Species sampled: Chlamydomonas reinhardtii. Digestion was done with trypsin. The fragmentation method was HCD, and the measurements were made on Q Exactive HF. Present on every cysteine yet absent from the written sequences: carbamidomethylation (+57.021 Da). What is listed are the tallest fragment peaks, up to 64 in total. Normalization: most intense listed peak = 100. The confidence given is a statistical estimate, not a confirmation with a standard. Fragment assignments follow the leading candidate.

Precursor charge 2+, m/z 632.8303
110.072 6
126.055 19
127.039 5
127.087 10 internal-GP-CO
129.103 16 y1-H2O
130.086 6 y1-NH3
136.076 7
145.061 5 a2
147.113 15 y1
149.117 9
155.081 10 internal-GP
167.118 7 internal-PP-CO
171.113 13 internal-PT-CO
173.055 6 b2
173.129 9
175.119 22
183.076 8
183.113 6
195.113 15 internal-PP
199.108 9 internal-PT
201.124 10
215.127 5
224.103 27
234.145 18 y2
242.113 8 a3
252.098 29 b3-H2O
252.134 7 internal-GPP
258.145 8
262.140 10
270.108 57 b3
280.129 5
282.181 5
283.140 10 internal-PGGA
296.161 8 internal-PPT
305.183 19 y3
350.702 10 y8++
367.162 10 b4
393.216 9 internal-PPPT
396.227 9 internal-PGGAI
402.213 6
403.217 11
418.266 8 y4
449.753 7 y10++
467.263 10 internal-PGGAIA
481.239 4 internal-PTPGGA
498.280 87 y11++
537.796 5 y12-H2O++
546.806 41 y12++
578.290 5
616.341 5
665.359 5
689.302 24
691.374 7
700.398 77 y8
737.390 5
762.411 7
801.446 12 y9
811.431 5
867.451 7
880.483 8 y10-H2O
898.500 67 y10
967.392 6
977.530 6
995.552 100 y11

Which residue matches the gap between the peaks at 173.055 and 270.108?
Observed 97.053, residue mass 97.053, matched to proline (P).

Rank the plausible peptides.
DGPPPTPGGAIASK
ID confidence: very strong

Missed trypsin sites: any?
None.

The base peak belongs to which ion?
The signal at m/z 995.552 corresponds to y11, namely the last 11 residues (PPTPGGAIASK), charge 1+.